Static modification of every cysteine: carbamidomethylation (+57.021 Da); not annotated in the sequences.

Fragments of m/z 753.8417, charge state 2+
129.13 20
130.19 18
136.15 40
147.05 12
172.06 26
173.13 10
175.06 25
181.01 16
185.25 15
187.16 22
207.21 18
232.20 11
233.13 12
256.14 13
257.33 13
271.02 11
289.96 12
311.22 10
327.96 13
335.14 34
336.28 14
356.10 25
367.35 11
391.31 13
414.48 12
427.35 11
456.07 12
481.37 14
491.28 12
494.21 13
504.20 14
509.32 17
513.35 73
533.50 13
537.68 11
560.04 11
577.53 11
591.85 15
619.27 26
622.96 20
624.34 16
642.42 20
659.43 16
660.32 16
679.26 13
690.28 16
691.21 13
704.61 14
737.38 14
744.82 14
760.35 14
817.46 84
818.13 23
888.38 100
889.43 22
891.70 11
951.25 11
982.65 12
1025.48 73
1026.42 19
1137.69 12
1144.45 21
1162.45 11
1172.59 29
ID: NGYFHAGTYSSFR (99%)
PTMs: none
Precursor mass error: +0.0 ppm
Organism: Mycolicibacterium smegmatis
Neutral mass: 1505.669 Da
Peak annotations: 136.15 -> imm. Y; 172.06 -> b2; 175.06 -> y1; 335.14 -> b3; 513.35 -> y9 2+; 619.27 -> b5; 659.43 -> y5 or y11-H2O 2+; 690.28 -> b6; 744.82 -> precursor-H2O 2+; 760.35 -> y6; 817.46 -> y7; 888.38 -> y8; 889.43 -> y8 isotope; 1025.48 -> y9; 1026.42 -> y9 isotope; 1172.59 -> y10

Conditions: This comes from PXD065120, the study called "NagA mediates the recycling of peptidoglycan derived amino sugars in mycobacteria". The sample was prepared from Mycolicibacterium smegmatis. Sample details: material: whole cells; medium: Middlebrook 7H9; time: mid-exponential phase (OD600 0.8); genotype: wild type. The enzyme used for digestion was trypsin. Instrument = Orbitrap Fusion. Fragment tolerance: 0.5 m/z.